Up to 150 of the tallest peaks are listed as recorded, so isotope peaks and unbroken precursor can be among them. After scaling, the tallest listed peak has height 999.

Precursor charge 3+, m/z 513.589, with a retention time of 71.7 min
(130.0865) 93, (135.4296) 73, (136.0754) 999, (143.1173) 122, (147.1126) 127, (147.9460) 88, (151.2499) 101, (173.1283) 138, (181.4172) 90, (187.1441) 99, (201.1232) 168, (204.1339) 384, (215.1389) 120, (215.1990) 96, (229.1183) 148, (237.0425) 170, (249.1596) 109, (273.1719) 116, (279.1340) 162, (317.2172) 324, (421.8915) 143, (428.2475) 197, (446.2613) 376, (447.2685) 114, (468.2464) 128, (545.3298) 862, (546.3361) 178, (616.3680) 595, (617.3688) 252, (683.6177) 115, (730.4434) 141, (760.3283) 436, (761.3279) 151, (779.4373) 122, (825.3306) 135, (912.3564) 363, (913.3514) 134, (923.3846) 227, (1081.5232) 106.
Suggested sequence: KLENC[+58.0055]NYAVELGK (fair, 80%) or KIENC[+58.0055]NYAVELGK (speculative, 15%)
The sequence fits with Ile and with Leu.
Observed mass: 1537.745 Da
Fragment matches for the leading candidate: 130.0865 [y1-NH3] | 136.0754 [imm Y] | 147.1126 [y1] | 201.1232 [int(VE-CO)] | 204.1339 [y2] | 229.1183 [int(VE)] | 273.1719 [y5(2+)] | 317.2172 [y3] | 428.2475 [y4-H2O] | 446.2613 [y4] | 447.2685 [y4+i] | 468.2464 [b4-NH3] | 545.3298 [y5] | 546.3361 [y5+i] | 616.3680 [y6] | 617.3688 [y6+i] | 760.3283 [b6] | 761.3279 [b6+i] | 779.4373 [y7] | 923.3846 [b7]

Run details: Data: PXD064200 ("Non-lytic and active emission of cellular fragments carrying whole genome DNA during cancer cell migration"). The origin of the sample is Mus musculus. The protease used was trypsin. Measurements were performed with Orbitrap Fusion as the instrument.